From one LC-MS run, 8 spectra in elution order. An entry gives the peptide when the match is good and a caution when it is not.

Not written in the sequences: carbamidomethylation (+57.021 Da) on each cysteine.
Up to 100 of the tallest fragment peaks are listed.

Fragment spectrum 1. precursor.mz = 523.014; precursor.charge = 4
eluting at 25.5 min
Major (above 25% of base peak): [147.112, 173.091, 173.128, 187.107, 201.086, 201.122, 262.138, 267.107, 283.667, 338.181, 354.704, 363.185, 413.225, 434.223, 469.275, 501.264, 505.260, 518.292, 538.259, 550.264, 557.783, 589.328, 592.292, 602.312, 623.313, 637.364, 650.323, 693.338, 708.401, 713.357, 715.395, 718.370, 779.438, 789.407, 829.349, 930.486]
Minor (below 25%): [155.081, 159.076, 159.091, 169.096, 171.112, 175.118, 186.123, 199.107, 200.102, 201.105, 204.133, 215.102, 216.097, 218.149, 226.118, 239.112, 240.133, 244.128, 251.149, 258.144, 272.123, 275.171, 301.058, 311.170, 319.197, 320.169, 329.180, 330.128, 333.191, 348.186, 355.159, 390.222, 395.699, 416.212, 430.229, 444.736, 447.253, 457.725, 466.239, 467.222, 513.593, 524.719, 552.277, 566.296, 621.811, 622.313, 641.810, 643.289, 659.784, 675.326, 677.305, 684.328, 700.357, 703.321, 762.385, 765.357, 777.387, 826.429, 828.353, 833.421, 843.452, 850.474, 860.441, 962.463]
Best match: SIHEAPRPPEQGPTSAATDK
Posterior probability: 99%
Runners-up: none close
Molecular formula: C88H141N27O32; Bond coverage: 16 of 19; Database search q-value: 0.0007; Protein: Taxilin gamma (txlng, A0A671UKP5); Species: Sparus aurata; Precursor neutral mass: 2088.027 Da
Peak annotations: y6 (592.292), a2 (173.128), y1 (147.112), b12++ (650.323), y4 (434.223), b10++ (557.783), y7 (693.338), y3 (363.185), b3 (338.181), y5 (505.260), y2 (262.138), y3-H2O++ (173.091), b5 (538.259), b2 (201.122), b4 (467.222), b3-H2O (320.169), b8++ (444.736), b11++ 13C (622.313), b11++ (621.811), y7-H2O (675.326), y8++ (395.699), b9+++ (329.180), b12-NH3++ (641.810), y2-H2O (244.128), internal-PEQ (355.159), y4-H2O (416.212), b13+++ (466.239)

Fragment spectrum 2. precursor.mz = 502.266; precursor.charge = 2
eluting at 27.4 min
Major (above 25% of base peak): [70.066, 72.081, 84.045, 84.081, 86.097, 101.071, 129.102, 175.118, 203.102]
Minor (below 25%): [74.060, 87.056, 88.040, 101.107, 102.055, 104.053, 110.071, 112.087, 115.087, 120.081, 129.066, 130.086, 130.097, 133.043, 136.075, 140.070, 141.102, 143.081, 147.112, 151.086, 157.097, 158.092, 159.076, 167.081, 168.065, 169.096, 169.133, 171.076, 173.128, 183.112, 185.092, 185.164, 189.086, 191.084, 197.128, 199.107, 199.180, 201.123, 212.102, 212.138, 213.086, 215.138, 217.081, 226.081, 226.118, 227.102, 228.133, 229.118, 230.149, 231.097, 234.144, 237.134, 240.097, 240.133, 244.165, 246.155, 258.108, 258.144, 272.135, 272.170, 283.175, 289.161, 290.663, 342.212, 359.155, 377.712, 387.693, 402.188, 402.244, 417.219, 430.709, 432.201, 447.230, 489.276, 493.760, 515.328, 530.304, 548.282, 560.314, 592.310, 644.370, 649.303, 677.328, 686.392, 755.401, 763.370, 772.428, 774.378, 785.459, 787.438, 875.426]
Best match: TEQEILNR with an M+1 precursor
Posterior probability: 99%
Runners-up: none close
Molecular formula: C41H71N13O16; Bond coverage: 6 of 7; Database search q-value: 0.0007; Protein: Bloodthirsty-related gene family, member 30 (LOC115575804, A0A671W3B4); Species: Sparus aurata; Precursor neutral mass: 1002.517 Da (M+1 peak)
Peak annotations: imm. L/I (86.097), a2 (203.102), imm. E-H2O (84.045), y1 (175.118), imm. Q (101.071), imm. E (102.055), a1 (74.060), y6 (772.428), y3 (402.244), b2 (231.097), y5 (644.370), y4 (515.328), y6-H2O++ (377.712), y2 (289.161), imm. N (87.056), imm. R-NH3 (112.087), b2-H2O (213.086), y1-NH3 (158.092), y6-NH3 (755.401), b3 (359.155), y2-NH3 (272.135)

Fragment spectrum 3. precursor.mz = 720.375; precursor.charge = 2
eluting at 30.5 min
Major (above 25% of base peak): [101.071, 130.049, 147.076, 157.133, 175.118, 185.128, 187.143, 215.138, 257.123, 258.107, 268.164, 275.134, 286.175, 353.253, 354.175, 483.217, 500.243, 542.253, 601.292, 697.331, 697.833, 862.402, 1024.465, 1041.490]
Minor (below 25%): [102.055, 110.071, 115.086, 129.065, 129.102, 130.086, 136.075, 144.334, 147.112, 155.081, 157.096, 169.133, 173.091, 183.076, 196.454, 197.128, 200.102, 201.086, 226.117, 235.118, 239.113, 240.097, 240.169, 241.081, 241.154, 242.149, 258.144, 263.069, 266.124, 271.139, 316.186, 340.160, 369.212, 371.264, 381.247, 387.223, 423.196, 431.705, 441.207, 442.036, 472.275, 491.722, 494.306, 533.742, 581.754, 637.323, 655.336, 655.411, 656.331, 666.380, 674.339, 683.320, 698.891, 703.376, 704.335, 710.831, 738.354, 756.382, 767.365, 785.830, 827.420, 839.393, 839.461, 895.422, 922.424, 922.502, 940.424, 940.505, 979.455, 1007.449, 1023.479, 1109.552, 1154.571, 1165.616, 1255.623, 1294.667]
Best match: IATITTTHTPQQQ
Posterior probability: 99%
Runners-up: none close
Molecular formula: C61H102N18O22; Bond coverage: 9 of 12; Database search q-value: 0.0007; Protein: Membrane-associated guanylate kinase, WW and PDZ domain-containing protein 1 (MAGI1, A0A671UNR1); Species: Sparus aurata; Precursor neutral mass: 1438.735 Da
Peak annotations: internal-TI-CO (187.143), b2 (185.128), y4 (500.243), b3-H2O (268.164), b3 (286.175), y9 (1041.490), y1 (147.076), a2 (157.133), y2-H2O (257.123), y2-NH3 (258.107), y1-NH3 (130.049), internal-TI (215.138), imm. Q (101.071), y2 (275.134), y5 (601.292), y9-NH3 (1024.465), internal-PQQ (354.175), y4-NH3 (483.217), b11 (1165.616), b4-H2O (381.247), y9-H2O (1023.479), internal-AT (173.091), internal-PQ (226.117), b9 (940.505), internal-TTTH (441.207), y11 (1255.623), internal-TH (239.113), y10 (1154.571), internal-TI-H2O (197.128), y7 (839.393), imm. H (110.071), y1-H2O (129.065), y6 (738.354), internal-ATIT (387.223), internal-TTH (340.160), internal-TIT (316.186), b8 (839.461), internal-AT-H2O (155.081), b9-H2O (922.502)

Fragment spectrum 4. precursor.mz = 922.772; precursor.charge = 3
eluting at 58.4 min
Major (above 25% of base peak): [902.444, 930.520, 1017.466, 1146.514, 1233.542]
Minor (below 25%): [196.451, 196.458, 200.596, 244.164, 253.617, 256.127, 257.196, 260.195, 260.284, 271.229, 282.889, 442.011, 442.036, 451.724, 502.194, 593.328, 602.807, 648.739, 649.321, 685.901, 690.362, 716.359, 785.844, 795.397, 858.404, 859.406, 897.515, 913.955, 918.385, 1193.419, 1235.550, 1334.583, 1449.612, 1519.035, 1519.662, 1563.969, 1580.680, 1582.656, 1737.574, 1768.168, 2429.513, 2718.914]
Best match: KKPSSSTTLPASMDTSEDPDTEEALK with an M+1 precursor
Posterior probability: 90%
Runners-up: none close
Molecular formula: C114H189N29O48S; Bond coverage: 11 of 25; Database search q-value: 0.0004; Protein: Striatin (STRN, A0A671UC45); Species: Sparus aurata; Precursor neutral mass: 2765.294 Da (M+1 peak)
Peak annotations: y8 (902.444), b9 (930.520), y11 (1233.542), y10 (1146.514), y9 (1017.466), y13 (1449.612), y6 (690.362), b14++ (716.359), b12++ (593.328), y8++ (451.724), internal-PAS (256.127), internal-PASMD (502.194), y12 (1334.583), y17++ (918.385), y14 (1580.680), b2 (257.196), y2 (260.195)

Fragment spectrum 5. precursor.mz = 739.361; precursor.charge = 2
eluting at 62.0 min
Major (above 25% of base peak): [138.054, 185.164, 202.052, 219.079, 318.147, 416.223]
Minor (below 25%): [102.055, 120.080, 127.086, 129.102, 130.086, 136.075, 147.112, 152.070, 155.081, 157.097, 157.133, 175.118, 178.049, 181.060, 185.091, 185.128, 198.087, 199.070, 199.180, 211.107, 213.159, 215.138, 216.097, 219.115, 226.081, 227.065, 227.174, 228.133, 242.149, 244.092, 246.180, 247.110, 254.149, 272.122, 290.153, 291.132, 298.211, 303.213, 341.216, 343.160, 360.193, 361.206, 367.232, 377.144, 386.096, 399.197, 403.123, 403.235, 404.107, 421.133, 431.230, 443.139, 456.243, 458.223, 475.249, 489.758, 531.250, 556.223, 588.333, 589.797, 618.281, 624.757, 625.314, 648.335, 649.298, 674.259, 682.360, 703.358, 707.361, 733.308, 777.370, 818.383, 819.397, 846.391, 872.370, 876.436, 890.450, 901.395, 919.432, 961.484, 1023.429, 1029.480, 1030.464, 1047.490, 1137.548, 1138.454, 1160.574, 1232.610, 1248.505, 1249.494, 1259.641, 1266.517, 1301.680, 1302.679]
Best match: GPYLQEMAQRER
Posterior probability: 35%
Runners-up: none of these, 65%
Precursor neutral mass: 1476.707 Da
Peak annotations: b3 (318.147), y7 (919.432), y9 (1160.574), y1 (175.118), y8-NH3 (1030.464), y8 (1047.490), b2 (155.081), b4 (431.230), y8-H2O (1029.480), a3 (290.153), a2 (127.086), a4 (403.235), imm. Y (136.075), imm. E (102.055)

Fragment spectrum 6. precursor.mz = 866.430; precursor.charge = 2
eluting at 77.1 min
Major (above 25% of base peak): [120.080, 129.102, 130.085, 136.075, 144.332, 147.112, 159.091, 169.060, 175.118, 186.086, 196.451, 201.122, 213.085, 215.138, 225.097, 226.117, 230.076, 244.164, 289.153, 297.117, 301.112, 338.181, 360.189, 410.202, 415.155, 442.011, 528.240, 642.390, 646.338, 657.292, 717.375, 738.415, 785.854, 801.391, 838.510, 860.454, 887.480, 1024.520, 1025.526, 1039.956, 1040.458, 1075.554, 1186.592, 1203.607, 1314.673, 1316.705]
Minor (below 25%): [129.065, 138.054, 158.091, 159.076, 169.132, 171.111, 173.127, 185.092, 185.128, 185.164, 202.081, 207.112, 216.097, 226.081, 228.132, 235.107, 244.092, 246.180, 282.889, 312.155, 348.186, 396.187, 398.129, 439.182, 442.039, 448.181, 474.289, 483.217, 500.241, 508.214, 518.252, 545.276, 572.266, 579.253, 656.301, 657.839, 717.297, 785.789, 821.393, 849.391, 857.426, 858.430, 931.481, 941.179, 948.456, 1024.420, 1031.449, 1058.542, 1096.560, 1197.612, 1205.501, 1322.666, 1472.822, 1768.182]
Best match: NADNLQSTGLAGDDLVK with an M+1 precursor
Posterior probability: 99%
Runners-up: none close
Molecular formula: C71H119N21O29; Bond coverage: 11 of 16; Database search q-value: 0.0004; Protein: Peroxisomal biogenesis factor 19 (PEX19, A0A671WBX6); Species: Sparus aurata; Precursor neutral mass: 1730.845 Da (M+1 peak)
Peak annotations: b2 (186.086), y11 (1075.554), y1-H2O (129.102), y1 (147.112), y7 (717.375), y12-NH3 (1186.592), b5 (528.240), y12 (1203.607), b4 (415.155), y1-NH3 (130.085), y6 (646.338), b3 (301.112), y9 (887.480), b2-NH3 (169.060), y13 (1316.705), y2 (246.180), internal-AGD (244.092), b4-NH3 (398.129), a5 (500.241), b6 (656.301), a2 (158.091), y4 (474.289)

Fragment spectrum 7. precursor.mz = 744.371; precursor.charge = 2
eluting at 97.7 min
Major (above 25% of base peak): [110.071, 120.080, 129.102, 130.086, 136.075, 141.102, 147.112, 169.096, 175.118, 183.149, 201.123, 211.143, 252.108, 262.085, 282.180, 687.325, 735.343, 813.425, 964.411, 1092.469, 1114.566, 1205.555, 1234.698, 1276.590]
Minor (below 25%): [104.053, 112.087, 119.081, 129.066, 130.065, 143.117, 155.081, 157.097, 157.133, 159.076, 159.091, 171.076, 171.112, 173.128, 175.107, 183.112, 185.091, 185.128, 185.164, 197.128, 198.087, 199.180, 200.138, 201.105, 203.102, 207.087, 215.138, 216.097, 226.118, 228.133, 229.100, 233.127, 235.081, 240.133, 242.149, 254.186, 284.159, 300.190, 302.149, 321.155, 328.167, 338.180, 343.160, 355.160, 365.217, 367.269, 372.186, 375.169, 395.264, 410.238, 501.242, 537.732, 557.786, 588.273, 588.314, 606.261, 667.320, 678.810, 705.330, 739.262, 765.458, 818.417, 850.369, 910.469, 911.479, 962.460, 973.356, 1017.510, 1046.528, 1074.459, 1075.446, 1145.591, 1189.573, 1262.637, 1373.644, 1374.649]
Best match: IPAIQNDFSYYR with an M+1 precursor
Posterior probability: 99%
Runners-up: none close
Molecular formula: C69H99N17O20; Bond coverage: 11 of 11; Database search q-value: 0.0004; Protein: Family with sequence similarity 49 member A (CYRIA, A0A671VKU8); Species: Sparus aurata; Precursor neutral mass: 1486.727 Da (M+1 peak)
Peak annotations: imm. Y (136.075), b3 (282.180), y8 (1092.469), y7 (964.411), y11++ (687.325), b2 (211.143), y5 (735.343), y1 (175.118), a2 (183.149), y9 (1205.555), y10 (1276.590), imm. F (120.080), y8-NH3 (1075.446), y6 (850.369), internal-PAIQ (410.238), a4 (367.269), y11 13C (1374.649), y11 (1373.644), y4 (588.273), y2 (338.180), y8-H2O (1074.459), a3 (254.186), y2-NH3 (321.155), y11-NH3++ (678.810), b4 (395.264), y8-H2O++ (537.732), y3 (501.242), imm. R-NH3 (112.087)

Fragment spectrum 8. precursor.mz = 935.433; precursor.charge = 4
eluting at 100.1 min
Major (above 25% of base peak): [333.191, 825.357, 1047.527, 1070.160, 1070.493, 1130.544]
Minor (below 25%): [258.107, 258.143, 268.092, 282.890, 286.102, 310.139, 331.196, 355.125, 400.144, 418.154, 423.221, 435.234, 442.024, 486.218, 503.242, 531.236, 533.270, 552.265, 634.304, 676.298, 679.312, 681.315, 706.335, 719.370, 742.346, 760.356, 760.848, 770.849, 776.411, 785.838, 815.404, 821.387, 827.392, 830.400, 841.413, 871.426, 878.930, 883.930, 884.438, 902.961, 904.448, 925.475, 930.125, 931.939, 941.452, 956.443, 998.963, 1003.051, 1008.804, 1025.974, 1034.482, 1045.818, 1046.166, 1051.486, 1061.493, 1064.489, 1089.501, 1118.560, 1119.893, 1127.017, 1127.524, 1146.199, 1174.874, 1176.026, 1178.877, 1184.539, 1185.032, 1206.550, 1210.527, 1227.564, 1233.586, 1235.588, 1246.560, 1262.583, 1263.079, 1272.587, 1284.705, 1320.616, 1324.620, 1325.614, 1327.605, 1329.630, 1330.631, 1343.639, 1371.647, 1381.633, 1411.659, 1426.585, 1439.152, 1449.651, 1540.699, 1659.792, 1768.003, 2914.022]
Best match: DTSNIGQERVDGVN(deam)GQADDLIESGHPENASVAEWK
Posterior probability: 95%
Runners-up: none close
Molecular formula: C155H240N46O62; Bond coverage: 21 of 34; Protein: Spectrin beta chain (SPTBN2, A0A671YL46); Species: Sparus aurata; Precursor neutral mass: 3737.703 Da
Peak annotations: y30+++ 13C (1070.493), y10 (1130.544), y30+++ (1070.160), y2 (333.191), y22++ 13C (1185.032), b5 (531.236), b4 (418.154), b4-H2O (400.144), y19++ (1034.482), y14 (1540.699), b3-H2O (286.102), y17++ (941.452), y21++ 13C (1127.524), y15++ (827.392), y18++ (998.963), y8 (904.448), y16++ 13C (884.438), y24++ 13C (1263.079), y13 (1411.659), y22-NH3++ (1176.026), b12 (1272.587), y4 (533.270), y11++ (634.304), y16++ (883.930), y22++ (1184.539), y33+++ (1174.874), y21++ (1127.017), y6 (719.370), y12 13C (1325.614), b13 (1371.647), y27-NH3++ (1439.152), y14++ (770.849), y13++ (706.335), a5 (503.242), y20-H2O++ (1089.501), internal-ASV (258.143), y19-NH3++ (1025.974), b24-H2O++ (1227.564), y12 (1324.620), y24++ (1262.583)

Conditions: Taxonomy: Sparus aurata. The sample: material: skin mucus; treatment: hypoxia. Digestion enzyme: trypsin. The peptides were measured on Q Exactive.